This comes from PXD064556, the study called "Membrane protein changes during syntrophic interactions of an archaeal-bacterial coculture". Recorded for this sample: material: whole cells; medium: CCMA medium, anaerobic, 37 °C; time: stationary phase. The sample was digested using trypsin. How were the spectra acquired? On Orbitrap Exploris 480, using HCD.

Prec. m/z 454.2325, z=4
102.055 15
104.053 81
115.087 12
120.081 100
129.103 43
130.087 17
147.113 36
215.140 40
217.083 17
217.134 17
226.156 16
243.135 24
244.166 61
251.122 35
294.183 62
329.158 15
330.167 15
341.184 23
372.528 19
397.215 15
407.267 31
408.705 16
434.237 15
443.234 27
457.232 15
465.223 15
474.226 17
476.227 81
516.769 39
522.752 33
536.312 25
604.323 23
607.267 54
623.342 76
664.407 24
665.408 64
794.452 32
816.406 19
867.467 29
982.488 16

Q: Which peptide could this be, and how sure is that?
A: MFGRDPKDPFSEIFK [0.99]

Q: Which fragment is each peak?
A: 120.081 imm. F, 476.227 internal-FGRD, 104.053 imm. M, 623.342 y5, 294.183 y2, 607.267 b5, 129.103 y1-H2O, 215.140 internal-EI-CO, 147.113 y1, 251.122 a2, 522.752 b9 2+, 407.267 y3, 867.467 y7, 536.312 y4, 243.135 internal-EI, 341.184 internal-DPK, 604.323 y10 2+, 130.087 y1-NH3, 217.083 internal-SE, 474.226 b8 2+, 226.156 internal-PK, 982.488 y8, 465.223 b8-H2O 2+, 329.158 internal-GRD, 330.167 internal-SEI, 434.237 y7 2+, 102.055 imm. E

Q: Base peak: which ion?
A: You are looking at imm. F at m/z 120.081, which corresponds to the immonium ion of phenylalanine.

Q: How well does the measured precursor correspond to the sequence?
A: The m/z calculates to 454.2290, so the error is +7.7 ppm.

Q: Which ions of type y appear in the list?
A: y1, y2, y3, y4, y5, y7, y8 and y10.